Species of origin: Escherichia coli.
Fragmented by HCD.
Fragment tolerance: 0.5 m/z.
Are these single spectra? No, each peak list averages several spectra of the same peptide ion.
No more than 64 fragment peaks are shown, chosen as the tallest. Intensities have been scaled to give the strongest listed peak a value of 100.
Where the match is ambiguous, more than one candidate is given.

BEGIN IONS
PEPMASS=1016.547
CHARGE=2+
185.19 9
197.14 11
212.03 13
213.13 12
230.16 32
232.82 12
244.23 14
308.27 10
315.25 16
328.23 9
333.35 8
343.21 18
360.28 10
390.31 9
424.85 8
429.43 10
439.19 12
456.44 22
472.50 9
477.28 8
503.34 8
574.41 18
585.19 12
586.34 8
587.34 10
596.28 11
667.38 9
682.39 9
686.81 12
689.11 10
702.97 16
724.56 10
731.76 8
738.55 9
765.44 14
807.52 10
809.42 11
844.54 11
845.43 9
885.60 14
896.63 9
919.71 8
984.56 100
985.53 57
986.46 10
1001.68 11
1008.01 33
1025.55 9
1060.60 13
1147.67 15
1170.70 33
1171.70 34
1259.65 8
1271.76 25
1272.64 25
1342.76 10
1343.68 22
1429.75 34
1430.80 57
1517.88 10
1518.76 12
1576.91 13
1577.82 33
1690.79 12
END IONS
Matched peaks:
230.16: b2
315.25: a3
343.21: b3
456.44: b4
503.34: y5
574.41: y6
844.54: b8-H2O
984.56: y10
985.53: y10 iso1
1008.01: prec-H2O²⁺
1170.70: y11
1271.76: y12
1272.64: y12 iso1
1342.76: y13
1429.75: y14
1430.80: a13
1576.91: y15
Sequence: QTLLFSATWPEAIAAISGR, secure, 99%
Mods: none; Elemental formula: C93H146N24O27; Theoretical neutral mass: 2031.0789 Da; Source protein: ATP-dependent RNA helicase DbpA (dbpA, P21693); Location: 179-197; Taxon: Escherichia coli; Order not shown by the fragments: Q1-T2, P10-I13, A15-R19